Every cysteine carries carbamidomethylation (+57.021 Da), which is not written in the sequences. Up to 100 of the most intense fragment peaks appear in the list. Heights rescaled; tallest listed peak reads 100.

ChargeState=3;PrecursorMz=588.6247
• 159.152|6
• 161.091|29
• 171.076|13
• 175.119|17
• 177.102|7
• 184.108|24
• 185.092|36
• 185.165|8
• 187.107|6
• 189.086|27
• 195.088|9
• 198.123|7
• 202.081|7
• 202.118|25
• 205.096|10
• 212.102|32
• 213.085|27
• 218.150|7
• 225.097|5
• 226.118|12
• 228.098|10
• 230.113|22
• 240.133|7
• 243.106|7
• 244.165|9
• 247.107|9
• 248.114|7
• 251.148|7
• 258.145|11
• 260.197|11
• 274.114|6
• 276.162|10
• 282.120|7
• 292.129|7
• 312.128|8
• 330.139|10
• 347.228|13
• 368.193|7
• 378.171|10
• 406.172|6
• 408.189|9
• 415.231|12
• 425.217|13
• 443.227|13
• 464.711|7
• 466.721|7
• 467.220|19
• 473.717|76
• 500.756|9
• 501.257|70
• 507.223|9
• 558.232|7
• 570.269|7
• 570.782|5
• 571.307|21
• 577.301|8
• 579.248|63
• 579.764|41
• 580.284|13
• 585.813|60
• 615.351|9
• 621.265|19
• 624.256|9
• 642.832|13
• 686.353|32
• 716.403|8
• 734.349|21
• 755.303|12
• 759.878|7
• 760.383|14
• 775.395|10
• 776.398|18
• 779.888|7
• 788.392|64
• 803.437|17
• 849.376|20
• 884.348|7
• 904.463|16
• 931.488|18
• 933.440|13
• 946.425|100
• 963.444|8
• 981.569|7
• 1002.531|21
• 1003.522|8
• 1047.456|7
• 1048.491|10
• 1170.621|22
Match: STGFSNPAAQSTSQRPK
Probability correct: 99%
Alternatives: n/a
Modifications: none; Monoisotopic mass: 1762.8598 Da; Bond coverage: 11 of 16; Residues whose order the peaks leave open: S1-T2, P7-A8, S13-R15, P16-K17
Peaks accounted for: 161.091 a_2, 171.076 b_2-H2O, 189.086 b_2, 228.098 b_3-H2O, 240.133 internal-PAA, 244.165 y_2, 292.129 internal-GFS, 368.193 internal-PAAQ, 406.172 internal-GFSN, 577.301 y_11-NH3^2, 585.813 y_11^2, 615.351 y_5, 642.832 y_12^2, 686.353 y_13^2, 716.403 y_6, 759.878 y_14^2, 779.888 y_15-NH3^2, 788.392 y_15^2, 803.437 y_7, 931.488 y_8, 1002.531 y_9, 1170.621 y_11

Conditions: Source species: Cricetulus griseus. Sample conditions: strain: CHO-K1 (monoclonal antibody producing); material: cells; medium: SFM-II; treatment: temperature shift to 31 °C. The protein sample was treated with trypsin for digestion. Instrument used: Orbitrap Eclipse. Fragmentation used: HCD.